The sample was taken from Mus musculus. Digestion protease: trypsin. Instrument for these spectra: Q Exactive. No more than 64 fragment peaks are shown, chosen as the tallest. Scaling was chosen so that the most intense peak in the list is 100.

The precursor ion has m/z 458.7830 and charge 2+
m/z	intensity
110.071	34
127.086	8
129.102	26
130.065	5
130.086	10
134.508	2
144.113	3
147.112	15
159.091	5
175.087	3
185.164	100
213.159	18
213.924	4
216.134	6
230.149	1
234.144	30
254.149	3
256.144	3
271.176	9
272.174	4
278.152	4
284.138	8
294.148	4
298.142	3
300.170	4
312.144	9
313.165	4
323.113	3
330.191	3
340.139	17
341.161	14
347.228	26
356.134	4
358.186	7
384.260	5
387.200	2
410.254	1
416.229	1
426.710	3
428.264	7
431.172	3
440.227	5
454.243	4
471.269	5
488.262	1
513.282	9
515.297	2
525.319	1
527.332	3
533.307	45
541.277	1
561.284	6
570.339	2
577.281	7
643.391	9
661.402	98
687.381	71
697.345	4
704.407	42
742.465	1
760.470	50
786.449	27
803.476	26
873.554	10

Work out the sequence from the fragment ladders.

Given a precursor m/z of 458.7830 and a charge of 2+, the neutral mass equals 915.551 Da.

Starting from water plus a proton (19.018), the y series reads from the C-terminus:
y1 147.112: +128.094 = K
y2 234.144: +87.032 = S
y3 347.228: +113.084 = L/I
y4 533.307: +186.079 = W
y5 704.407: +171.100 = K(+43.01)
y6 803.476: +99.069 = V
What is left from the last y ion to MH+: 113.08 = L/I

Here is the b series, read from the N-terminus and starting from a proton (1.007):
b2 213.159: +212.152 = possibly L/I + V
b3 384.260: +171.101 = K(+43.01)
b4 570.339: +186.079 = W
Spacing between the final b ion and MH+ minus water: 328.21 = an unresolved gap

The matching sequence is IVK[Carbamyl]WISK, which has a calculated mass of 915.554 Da. The masses do not tell L from I, so that choice is not read from the ladders.

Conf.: fairly high, 90%
Labelled peaks: 185.16: a(2) | 687.38: y(5)-NH3 | 533.31: y(4) | 704.41: y(5) | 234.14: y(2) | 786.45: y(6)-NH3 | 347.23: y(3) | 803.48: y(6) | 129.10: y(1)-H2O | 213.16: b(2) | 147.11: y(1) | 130.09: y(1)-NH3 | 271.18: VK[Carbamyl] internal | 358.19: K[Carbamyl]W internal | 216.13: y(2)-H2O | 471.27: K[Carbamyl]WI internal | 384.26: b(3) | 159.09: imm W | 272.17: WI-CO internal | 300.17: WI internal | 330.19: K[Carbamyl]W-CO internal | 515.30: y(4)-H2O | 387.20: WIS internal | 570.34: b(4)